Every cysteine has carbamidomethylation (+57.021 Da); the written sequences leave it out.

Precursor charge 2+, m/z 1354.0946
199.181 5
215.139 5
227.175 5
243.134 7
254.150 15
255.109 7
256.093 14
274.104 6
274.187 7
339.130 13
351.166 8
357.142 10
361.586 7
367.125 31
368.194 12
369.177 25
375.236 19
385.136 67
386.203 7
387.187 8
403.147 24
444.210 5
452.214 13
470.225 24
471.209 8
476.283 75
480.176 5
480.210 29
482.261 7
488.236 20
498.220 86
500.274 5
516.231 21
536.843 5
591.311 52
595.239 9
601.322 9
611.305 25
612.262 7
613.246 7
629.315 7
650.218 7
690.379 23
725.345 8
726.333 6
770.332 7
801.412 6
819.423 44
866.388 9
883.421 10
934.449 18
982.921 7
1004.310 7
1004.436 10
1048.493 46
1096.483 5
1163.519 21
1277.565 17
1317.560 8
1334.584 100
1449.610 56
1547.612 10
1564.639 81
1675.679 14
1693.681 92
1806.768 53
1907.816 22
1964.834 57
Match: EDGTIINGTIEDDGNDNDEVDTTVR (99%)
Mods: none
Molecular formula: C107H171N31O51
Theoretical neutral mass: 2706.1740 Da
Intensity explained: 79%
Cleavages seen: 20 of 24
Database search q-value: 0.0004
Organism: Saccharomyces cerevisiae
Neutral mass: 2706.175 Da
Order taken from the database: E1-T4, V24-R25
Peak assignments:
199.181,internal-II-CO
215.139,internal-TI
227.175,internal-II
243.134,internal-IE
274.104,a3
274.187,y2
375.236,y3
385.136,b4-H2O
386.203,internal-INGT
387.187,internal-DGTI
403.147,b4
476.283,y4
488.236,a5
498.220,b5-H2O
516.231,b5
591.311,y5
601.322,a6
611.305,b6-H2O
629.315,b6
690.379,y6
725.345,b7-H2O
726.333,b7-NH3
801.412,y7-H2O
819.423,y7
883.421,b9-H2O
934.449,y8
982.921,y18 2+
1048.493,y9
1096.483,y20 2+
1163.519,y10
1277.565,y11
1317.560,y12-NH3
1334.584,y12
1449.610,y13
1547.612,y14-NH3
1564.639,y14
1675.679,y15-H2O
1693.681,y15
1806.768,y16
1907.816,y17
1964.834,y18

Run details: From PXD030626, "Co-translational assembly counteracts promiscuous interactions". The sample was sourced from Saccharomyces cerevisiae. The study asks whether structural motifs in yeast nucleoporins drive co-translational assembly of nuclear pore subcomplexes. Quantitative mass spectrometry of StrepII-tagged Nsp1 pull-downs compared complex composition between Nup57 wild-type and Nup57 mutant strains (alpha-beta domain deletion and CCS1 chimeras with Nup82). Sample conditions: material: affinity pull-down eluate. Proteolysis: trypsin. The spectra were recorded on Orbitrap Fusion Lumos. Fragments with a clear isotope pattern were recalculated as singly charged ions.